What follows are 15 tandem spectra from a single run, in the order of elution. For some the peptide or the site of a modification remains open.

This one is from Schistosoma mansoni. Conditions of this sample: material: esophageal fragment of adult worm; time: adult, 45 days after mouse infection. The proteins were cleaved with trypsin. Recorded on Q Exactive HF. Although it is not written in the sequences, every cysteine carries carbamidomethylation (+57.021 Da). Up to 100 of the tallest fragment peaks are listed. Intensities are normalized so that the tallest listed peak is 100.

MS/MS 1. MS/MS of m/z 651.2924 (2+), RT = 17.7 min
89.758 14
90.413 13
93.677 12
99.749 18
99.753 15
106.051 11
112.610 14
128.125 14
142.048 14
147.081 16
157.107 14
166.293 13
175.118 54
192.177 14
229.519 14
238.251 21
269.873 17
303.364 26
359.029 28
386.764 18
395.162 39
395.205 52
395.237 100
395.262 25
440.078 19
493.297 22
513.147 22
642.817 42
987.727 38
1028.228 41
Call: no reliable match

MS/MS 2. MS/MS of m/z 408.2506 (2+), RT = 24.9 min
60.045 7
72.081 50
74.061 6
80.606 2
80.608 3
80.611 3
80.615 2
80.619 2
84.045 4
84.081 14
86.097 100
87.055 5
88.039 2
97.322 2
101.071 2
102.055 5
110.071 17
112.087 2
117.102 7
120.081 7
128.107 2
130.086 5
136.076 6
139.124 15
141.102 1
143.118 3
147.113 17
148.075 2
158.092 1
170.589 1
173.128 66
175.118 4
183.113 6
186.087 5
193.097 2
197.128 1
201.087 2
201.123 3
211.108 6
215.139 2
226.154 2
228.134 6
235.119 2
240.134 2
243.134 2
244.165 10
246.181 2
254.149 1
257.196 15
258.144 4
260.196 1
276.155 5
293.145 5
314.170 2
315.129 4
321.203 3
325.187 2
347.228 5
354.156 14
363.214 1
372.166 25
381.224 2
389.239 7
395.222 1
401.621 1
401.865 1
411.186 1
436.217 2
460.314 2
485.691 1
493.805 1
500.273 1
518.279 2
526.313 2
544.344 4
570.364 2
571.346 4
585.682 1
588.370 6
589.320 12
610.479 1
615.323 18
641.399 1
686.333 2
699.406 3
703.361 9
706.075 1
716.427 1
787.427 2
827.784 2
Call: VQQLTVK, high, 90%
Fragment assignments: {"86.097": "L/I immonium", "72.081": "V immonium", "147.113": "y1", "84.081": "K-17 immonium", "211.108": "b2-17", "228.134": "b2", "74.061": "T immonium", "588.370": "y5", "130.086": "y1-17", "347.228": "y3", "571.346": "y5-17", "84.045": "Q-17 immonium", "699.406": "y6-17", "570.364": "y5-18", "460.314": "y4", "246.181": "y2", "101.071": "Q immonium", "716.427": "y6"}

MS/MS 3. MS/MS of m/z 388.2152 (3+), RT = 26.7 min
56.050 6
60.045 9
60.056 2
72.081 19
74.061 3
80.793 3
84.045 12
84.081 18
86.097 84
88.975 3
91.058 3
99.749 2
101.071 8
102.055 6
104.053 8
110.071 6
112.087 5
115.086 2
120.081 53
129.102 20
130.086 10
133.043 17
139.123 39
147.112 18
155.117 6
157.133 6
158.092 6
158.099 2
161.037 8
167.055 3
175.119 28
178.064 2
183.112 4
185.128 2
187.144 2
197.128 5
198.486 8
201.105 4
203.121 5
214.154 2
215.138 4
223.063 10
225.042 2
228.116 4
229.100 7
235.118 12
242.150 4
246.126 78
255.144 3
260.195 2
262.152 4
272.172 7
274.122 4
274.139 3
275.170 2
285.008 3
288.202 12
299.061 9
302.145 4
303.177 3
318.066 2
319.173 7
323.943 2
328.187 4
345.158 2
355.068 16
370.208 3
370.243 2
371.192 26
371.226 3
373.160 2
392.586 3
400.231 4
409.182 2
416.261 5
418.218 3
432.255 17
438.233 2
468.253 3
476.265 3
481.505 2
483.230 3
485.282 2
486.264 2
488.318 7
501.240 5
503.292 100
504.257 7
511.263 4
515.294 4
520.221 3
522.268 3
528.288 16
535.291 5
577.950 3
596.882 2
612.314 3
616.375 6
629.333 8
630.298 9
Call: HPSSLIQQPR, high, 90%
Fragment assignments: {"86.097": "L/I immonium", "175.119": "y1", "528.288": "y4", "84.045": "Q-17 immonium", "235.118": "b2", "60.045": "S immonium", "101.071": "Q immonium", "272.172": "y2", "504.257": "b5-18", "158.092": "y1-17", "110.071": "H immonium", "112.087": "R-17 immonium", "400.231": "y3", "511.263": "y4-17", "255.144": "y2-17", "522.268": "b5", "409.182": "b4"}
Probable co-eluting peptide: CIAIGSR [z=2] - y2 262.152, b2 274.122, y3 319.173, b3 345.158, y4 432.255, y5 503.292, y6 616.375

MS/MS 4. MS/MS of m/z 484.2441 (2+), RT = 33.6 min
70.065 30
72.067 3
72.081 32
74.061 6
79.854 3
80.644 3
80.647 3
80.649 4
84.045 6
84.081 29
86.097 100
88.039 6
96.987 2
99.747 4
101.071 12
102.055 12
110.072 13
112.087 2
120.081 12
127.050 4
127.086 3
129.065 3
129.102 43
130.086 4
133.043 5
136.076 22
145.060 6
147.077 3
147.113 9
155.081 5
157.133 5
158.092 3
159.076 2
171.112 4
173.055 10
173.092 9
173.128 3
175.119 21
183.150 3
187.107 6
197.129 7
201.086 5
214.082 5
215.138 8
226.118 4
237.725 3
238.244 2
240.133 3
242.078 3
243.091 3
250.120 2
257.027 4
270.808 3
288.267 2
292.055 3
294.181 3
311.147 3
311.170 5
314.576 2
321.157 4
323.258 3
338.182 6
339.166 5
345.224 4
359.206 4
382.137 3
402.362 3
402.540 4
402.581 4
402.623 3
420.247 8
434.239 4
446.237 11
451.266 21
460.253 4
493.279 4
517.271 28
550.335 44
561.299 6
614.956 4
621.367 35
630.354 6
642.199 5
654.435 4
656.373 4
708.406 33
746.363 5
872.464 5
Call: DGSSAVLYR, very high, 98%
Fragment assignments: {"86.097": "L/I immonium", "550.335": "y4", "621.367": "y5", "708.406": "y6", "72.081": "V immonium", "136.076": "Y immonium", "451.266": "y3", "175.119": "y1", "173.055": "b2", "338.182": "y2", "145.060": "a2", "88.039": "a1", "434.239": "y3-17", "321.157": "y2-17", "171.112": "int. AV", "158.092": "y1-17", "242.078": "b3-18", "159.076": "int. SA", "112.087": "R-17 immonium"}

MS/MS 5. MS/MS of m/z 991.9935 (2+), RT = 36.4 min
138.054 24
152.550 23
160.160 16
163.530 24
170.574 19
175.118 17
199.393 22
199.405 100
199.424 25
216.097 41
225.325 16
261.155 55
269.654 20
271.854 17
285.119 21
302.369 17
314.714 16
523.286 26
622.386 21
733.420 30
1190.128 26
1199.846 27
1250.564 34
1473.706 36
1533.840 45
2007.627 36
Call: NTSAPTPSHVEEPIYVNK, low, 60%
Fragment assignments: {"261.155": "y2", "216.097": "b2", "1250.564": "b12", "733.420": "y6", "523.286": "y4", "285.119": "b3-18"}

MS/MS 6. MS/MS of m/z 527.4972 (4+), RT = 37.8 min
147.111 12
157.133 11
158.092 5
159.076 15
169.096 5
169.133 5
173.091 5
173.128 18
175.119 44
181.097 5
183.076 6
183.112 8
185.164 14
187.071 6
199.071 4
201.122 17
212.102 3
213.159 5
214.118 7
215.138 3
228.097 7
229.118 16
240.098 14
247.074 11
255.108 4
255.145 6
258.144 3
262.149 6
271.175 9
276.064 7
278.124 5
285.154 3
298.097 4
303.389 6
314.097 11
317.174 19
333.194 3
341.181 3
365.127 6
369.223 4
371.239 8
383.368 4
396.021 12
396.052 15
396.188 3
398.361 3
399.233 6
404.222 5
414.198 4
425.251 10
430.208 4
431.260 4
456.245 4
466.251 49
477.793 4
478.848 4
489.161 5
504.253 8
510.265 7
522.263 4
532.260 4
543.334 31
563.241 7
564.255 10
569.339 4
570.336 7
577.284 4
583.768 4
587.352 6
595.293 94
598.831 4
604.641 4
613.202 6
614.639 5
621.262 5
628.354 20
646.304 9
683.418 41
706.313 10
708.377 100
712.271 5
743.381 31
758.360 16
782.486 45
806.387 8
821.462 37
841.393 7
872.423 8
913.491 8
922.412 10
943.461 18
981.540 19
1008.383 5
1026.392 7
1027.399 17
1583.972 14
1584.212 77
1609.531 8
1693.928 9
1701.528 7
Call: IDAVCHEGEQM[+15.9949]ILEGHPR, high, 90%
Fragment assignments: {"708.377": "y6", "595.293": "y5", "466.251": "y4", "175.119": "y1", "821.462": "y7", "201.122": "a2", "229.118": "b2", "255.145": "y2-17", "158.092": "y1-17", "577.284": "y5-18"}

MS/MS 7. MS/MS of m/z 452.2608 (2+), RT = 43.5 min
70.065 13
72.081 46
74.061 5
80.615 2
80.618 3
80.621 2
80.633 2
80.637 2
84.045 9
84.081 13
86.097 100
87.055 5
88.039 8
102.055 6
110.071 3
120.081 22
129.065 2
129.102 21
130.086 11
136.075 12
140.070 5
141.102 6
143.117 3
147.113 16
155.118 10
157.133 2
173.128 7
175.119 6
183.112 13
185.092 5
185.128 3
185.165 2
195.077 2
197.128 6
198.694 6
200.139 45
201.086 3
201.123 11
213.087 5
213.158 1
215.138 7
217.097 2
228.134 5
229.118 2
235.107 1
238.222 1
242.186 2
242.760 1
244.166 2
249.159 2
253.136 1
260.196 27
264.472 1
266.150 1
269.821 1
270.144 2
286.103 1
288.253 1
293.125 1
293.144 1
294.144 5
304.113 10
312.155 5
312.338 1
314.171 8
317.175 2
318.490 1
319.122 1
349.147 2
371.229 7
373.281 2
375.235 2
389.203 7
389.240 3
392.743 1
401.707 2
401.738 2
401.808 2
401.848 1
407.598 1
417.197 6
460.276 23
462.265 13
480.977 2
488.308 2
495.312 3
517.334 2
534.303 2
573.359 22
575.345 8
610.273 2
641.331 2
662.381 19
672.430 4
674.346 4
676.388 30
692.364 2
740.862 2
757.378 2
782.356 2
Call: NITSDILK, high, 95%
Fragment assignments: {"86.097": "L/I immonium", "200.139": "a2", "676.388": "y6", "260.196": "y2", "129.102": "y1-18", "147.113": "y1", "84.081": "K-17 immonium", "130.086": "y1-17", "304.113": "int. TSD", "88.039": "D immonium", "575.345": "y5", "417.197": "int. ITSD", "312.155": "b3-17", "87.055": "a1", "228.134": "b2", "74.061": "T immonium", "242.186": "y2-18", "488.308": "y4", "373.281": "y3", "286.103": "int. TSD-18"}

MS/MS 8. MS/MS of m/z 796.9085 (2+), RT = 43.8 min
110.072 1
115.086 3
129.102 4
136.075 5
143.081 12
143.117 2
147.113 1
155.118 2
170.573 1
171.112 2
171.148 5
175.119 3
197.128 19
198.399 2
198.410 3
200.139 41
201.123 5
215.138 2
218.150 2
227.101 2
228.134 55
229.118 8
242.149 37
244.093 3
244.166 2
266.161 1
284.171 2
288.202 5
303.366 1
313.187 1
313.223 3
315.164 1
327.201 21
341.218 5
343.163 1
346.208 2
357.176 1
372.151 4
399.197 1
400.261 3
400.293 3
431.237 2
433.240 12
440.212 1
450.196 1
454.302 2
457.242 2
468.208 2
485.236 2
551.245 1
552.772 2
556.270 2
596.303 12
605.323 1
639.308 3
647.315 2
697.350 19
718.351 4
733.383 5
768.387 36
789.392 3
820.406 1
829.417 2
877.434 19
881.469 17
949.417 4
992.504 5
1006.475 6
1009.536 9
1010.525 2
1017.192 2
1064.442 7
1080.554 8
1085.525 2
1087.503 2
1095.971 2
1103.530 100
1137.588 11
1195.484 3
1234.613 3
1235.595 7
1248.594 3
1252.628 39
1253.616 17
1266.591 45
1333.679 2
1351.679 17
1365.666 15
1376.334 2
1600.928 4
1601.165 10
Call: no peptide assigned
Several fragments fit a peptide of similar m/z: VEIGMDCAASEFHK [z=2] - y1 147.113, b2 229.118, y2 284.171, y3 431.237, y5 647.315, y6 718.351, y7 789.392, y8 949.417, y9 1064.442, y10 1195.484

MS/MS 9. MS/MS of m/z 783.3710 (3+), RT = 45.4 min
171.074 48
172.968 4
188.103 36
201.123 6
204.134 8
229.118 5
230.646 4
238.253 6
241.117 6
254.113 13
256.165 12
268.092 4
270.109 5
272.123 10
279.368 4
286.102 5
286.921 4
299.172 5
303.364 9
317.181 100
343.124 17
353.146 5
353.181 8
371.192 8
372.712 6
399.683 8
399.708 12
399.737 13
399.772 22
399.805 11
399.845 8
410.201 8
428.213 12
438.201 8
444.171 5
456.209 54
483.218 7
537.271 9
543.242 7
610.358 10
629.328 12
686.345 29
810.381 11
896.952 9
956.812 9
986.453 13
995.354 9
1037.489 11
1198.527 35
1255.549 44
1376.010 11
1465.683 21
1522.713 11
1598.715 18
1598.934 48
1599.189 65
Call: no peptide assigned

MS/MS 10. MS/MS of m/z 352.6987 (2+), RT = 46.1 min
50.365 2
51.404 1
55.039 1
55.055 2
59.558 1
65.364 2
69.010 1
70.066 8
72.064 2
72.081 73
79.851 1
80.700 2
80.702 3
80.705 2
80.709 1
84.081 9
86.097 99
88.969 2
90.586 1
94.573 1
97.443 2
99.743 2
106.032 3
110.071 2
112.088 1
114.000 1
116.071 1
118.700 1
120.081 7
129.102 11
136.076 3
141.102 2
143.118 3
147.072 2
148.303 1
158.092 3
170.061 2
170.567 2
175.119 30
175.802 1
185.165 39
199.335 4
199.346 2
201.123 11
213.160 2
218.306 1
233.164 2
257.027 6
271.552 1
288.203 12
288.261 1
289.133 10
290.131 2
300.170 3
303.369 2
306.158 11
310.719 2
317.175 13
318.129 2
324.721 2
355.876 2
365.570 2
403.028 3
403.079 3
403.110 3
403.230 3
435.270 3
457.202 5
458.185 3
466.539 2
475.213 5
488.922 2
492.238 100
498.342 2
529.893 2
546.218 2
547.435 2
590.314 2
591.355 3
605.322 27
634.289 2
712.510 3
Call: no reliable match

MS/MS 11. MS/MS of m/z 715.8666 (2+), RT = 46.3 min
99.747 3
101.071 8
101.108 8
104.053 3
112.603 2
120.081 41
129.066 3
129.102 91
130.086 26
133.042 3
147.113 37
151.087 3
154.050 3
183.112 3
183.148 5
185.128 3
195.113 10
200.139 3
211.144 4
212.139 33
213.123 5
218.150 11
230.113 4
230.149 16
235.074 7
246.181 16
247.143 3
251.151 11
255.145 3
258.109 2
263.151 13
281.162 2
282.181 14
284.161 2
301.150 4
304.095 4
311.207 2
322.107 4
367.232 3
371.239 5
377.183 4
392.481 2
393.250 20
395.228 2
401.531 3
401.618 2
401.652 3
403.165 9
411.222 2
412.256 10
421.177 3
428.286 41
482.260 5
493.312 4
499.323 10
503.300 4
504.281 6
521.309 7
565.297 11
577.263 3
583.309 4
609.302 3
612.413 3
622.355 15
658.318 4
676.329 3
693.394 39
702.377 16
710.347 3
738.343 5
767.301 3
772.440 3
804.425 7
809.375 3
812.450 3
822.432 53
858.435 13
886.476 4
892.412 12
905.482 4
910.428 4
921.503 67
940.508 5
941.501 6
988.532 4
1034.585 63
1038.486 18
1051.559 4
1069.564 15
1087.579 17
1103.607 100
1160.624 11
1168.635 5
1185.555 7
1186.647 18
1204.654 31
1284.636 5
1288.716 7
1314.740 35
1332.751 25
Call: unassigned

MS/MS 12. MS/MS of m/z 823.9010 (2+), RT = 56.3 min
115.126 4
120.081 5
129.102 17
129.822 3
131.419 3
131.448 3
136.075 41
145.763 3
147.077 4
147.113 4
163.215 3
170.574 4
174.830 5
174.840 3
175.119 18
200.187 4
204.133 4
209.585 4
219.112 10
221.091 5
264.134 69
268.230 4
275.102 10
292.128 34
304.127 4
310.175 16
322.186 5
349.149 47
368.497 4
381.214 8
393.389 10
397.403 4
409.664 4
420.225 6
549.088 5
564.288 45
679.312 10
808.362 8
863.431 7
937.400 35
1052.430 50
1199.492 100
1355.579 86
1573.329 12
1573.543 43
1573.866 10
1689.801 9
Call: no confident match

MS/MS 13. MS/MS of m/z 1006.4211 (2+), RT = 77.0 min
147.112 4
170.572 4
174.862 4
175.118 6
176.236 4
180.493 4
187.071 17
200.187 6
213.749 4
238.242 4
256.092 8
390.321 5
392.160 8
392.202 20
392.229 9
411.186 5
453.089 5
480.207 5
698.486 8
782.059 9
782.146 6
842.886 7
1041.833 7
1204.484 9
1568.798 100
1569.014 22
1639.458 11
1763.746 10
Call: no reliable match

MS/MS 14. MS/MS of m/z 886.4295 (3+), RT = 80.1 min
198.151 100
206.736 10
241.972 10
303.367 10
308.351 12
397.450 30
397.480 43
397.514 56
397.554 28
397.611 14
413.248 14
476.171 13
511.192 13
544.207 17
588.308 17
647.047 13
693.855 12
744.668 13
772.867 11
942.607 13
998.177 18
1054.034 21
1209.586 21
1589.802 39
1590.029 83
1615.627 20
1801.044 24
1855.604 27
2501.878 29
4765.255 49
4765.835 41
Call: unidentified

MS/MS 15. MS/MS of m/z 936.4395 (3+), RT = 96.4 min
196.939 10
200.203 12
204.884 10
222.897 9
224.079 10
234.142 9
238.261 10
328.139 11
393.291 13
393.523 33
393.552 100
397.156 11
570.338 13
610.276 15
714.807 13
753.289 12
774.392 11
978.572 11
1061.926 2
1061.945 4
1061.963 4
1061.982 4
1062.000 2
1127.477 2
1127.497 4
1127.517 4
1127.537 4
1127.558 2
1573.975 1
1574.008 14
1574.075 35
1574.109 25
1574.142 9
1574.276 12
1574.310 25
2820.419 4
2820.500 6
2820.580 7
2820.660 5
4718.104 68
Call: none found